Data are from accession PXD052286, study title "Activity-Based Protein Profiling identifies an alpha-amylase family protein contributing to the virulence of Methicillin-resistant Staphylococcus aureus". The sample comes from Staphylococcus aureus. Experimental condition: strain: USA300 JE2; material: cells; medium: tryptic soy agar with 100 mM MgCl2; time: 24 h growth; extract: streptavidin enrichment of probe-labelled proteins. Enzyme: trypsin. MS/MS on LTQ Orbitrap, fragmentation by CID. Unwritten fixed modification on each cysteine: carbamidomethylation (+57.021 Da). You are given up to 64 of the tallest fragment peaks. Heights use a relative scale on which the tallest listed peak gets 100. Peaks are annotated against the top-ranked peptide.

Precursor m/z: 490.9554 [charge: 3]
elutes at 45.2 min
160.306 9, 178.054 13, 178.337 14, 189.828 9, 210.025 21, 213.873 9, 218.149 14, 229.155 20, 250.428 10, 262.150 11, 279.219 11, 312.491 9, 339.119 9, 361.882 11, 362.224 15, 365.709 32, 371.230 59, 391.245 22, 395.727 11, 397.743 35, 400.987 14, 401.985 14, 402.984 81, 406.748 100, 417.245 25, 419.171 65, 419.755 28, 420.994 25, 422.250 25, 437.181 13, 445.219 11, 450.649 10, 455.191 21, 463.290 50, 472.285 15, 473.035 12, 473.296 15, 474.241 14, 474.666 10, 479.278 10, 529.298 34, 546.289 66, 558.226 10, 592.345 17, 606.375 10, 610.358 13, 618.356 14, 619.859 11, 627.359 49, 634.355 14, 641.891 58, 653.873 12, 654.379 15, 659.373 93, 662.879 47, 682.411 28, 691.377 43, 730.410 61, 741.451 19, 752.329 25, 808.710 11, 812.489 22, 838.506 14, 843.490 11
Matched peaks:
| m/z | ion |
|---|---|
| 218.149 | y(2) |
| 417.245 | y(4) |
| 546.289 | y(5) |
| 659.373 | y(6) |
| 730.410 | y(7) |
| 365.709 | y(7) 2+ |
| 843.490 | y(8) |
| 422.250 | y(8) 2+ |
| 606.375 | y(12) 2+ |
| 641.891 | y(13) 2+ |
| 529.298 | b(6) |
| 741.451 | b(8) |
| 812.489 | b(9) |
| 610.358 | b(7)-H2O |
Best hit: STALGVVIAIEQAAK [99%]
Calculated monoisotopic mass: 1469.8453 Da; Precursor error: -0.7 ppm; Intensity explained: 30%; Protein's organism: Staphylococcus aureus; Order not shown by the fragments: S1-T2, L4-V6, Q12-A13, A14-K15